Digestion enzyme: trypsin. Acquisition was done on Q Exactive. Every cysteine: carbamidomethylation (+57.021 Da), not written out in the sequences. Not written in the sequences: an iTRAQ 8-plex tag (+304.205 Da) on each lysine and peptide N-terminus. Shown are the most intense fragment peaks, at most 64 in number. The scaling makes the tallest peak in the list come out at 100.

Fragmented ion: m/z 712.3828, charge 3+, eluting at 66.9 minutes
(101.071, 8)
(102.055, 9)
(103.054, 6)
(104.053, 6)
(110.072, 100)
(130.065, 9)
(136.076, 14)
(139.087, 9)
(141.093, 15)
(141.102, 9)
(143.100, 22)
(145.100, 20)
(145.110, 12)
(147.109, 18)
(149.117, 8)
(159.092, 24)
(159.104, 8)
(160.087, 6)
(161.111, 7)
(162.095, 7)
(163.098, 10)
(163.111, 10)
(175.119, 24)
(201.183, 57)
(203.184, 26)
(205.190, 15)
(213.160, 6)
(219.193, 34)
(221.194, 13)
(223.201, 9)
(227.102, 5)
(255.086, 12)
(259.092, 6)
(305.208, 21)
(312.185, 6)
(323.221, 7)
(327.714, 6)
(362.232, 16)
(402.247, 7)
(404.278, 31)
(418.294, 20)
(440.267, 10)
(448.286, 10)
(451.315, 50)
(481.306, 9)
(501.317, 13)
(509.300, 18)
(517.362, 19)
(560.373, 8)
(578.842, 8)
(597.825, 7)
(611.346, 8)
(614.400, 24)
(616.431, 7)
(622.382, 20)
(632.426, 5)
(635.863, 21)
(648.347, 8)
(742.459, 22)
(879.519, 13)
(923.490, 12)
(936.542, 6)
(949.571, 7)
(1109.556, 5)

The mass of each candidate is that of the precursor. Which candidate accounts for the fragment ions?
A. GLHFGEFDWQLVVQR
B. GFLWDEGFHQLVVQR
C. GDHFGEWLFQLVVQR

Choice B, GFLWDEGFHQLVVQR. b and y ions matched: 6 for A, 12 for B and 6 for C.

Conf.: 0.99
Assigned peaks: y1+ (175.119), y3+ (402.247), y4+ (501.317), y5+ (614.400), y6+ (742.459), y7+ (879.519), y7++ (440.267), b1+ (362.232), b2+ (509.300), b3+ (622.382), b5+ (923.490), b7+ (1109.556), y10-H2O++ (597.825), a2+ (481.306), imm Q (101.071), imm E (102.055), imm H (110.072), imm W (159.092)